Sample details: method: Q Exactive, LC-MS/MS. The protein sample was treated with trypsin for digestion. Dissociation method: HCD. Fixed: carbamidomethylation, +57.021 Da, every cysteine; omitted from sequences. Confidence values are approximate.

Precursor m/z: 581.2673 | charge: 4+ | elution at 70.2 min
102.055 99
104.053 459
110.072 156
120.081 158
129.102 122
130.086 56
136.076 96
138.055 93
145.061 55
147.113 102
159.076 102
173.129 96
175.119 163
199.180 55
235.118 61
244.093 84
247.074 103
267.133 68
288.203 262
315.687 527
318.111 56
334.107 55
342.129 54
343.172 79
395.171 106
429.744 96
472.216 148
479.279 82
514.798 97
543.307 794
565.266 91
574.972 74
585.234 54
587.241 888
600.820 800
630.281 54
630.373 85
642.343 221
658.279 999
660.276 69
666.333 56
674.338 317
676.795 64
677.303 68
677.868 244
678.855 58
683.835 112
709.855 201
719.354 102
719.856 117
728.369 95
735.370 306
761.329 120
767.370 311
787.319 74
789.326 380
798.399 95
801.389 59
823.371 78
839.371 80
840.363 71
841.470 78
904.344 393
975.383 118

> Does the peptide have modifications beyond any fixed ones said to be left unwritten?
Yes. Mods: oxidation on M10.

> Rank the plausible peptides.
RDAEDAMDAM[+15.9949]DGAVLDGRELR (99%)

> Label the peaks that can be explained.
Imm-E 102.055, Imm-M 104.053, y1 175.119, internal DGA 244.093, internal MD 247.074, y2 288.203, y5^2 315.687, internal DAM 318.111, internal DAM[+15.9949] 334.107, b3 343.172, y7^2 429.744, b4 472.216, y8^2 479.279, y9^2 514.798, y10^2 543.307, p-CH4SO^4 565.266, b5 587.241, y11^2 600.820, a6 630.281, y5 630.373, y12-CH4SO^2 642.343, b6 658.279, y12^2 674.338, y13^2 709.855, y6-NH3 728.369, y14-CH4SO^2 735.370, a7 761.329, y14^2 767.370, b7 789.326, b8 904.344, b9 975.383

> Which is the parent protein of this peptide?
Serine/arginine-rich splicing factor 2 (SRSF2, Q01130), residues 66 to 86.

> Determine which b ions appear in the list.
b3, b4, b5, b6, b7, b8 and b9.

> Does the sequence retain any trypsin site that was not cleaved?
2, after R1 and R18.

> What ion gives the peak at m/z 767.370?
Ion: y14^2. m/z: 767.370. Corresponds to the last 14 residues (DAMDGAVLDGRELR), charge 2+.